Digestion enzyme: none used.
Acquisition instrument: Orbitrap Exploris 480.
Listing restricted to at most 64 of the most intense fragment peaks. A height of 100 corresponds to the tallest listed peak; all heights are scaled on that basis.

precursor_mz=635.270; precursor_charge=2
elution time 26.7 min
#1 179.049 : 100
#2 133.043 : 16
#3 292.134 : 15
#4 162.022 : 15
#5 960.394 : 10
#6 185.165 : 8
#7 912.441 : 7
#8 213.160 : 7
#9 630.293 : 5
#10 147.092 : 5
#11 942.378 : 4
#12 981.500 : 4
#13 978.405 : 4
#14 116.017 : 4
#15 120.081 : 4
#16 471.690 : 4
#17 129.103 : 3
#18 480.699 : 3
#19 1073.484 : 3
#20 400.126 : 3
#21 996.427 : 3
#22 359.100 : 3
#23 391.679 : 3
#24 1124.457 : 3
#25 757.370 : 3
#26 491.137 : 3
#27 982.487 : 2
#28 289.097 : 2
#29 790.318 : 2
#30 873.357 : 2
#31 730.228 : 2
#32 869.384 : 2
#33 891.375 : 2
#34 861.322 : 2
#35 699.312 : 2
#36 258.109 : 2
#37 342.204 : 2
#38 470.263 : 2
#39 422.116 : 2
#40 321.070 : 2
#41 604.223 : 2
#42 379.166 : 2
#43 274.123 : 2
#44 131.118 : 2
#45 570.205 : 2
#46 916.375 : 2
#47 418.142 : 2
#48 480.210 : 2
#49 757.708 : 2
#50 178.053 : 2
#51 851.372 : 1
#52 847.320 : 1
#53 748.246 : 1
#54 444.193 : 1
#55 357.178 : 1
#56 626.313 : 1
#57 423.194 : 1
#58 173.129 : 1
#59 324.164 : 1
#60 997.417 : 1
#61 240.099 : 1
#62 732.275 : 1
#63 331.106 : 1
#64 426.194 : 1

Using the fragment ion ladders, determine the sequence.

With a charge of 2+, the precursor at m/z 635.270 amounts to 1268.525 Da as a neutral molecule.

Starting from water plus a proton (19.018), the y series reads from the C-terminus:
y1 179.049: +160.031 = C(+57.02)
y2 292.134: +113.085 = L/I
y3 379.166: +87.032 = S
y4 480.210: +101.044 = T
Remainder from the last y ion to MH+: 789.32 = a gap (residues unknown)

b ions, from the N-terminus, starting at a proton (1.007):
b2 213.160: +212.153 = a gap (could be L/I + V, in either order)
b3 342.204: +129.044 = E
b4 470.263: +128.059 = Q
b5 630.293: +160.030 = C(+57.02)
b6 790.318: +160.025 = C(+57.02)
b7 891.375: +101.057 = T
b8 978.405: +87.030 = S
MH+ - H2O - last b ion: 273.12 = a gap (could be C(+57.02) + L/I, or S + W, in either order)

Reading, N- to C-terminus: (212.153 Da)EQC[Carbamidomethyl]C[Carbamidomethyl]TSLC[Carbamidomethyl] (unresolved stretches are given as masses). Leu and Ile weigh the same, so both are written L.

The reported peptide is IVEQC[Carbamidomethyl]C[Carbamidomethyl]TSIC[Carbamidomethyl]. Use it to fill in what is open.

IV accounts for the 212.153 gap (calc. 212.152).
The whole peptide comes to 1268.520 Da, against 1268.525 measured.

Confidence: secure
Peak annotations: 133.04 [immonium C(cam)]; 179.05 [y1]; 185.17 [a2]; 213.16 [b2]; 240.10 [internal-EQ-H2O]; 258.11 [internal-EQ]; 274.12 [y2-H2O]; 289.10 [internal-QC[Carbamidomethyl]]; 292.13 [y2]; 321.07 [internal-C[Carbamidomethyl]C[Carbamidomethyl]]; 342.20 [b3]; 357.18 [internal-VEQ]; 379.17 [y3]; 418.14 [internal-EQC[Carbamidomethyl]]; 422.12 [internal-C[Carbamidomethyl]C[Carbamidomethyl]T]; 470.26 [b4]; 480.21 [y4]; 630.29 [b5]; 790.32 [b6]; 873.36 [b7-H2O]; 891.38 [b7]; 960.39 [b8-H2O]; 978.41 [b8]; 1073.48 [b9-H2O]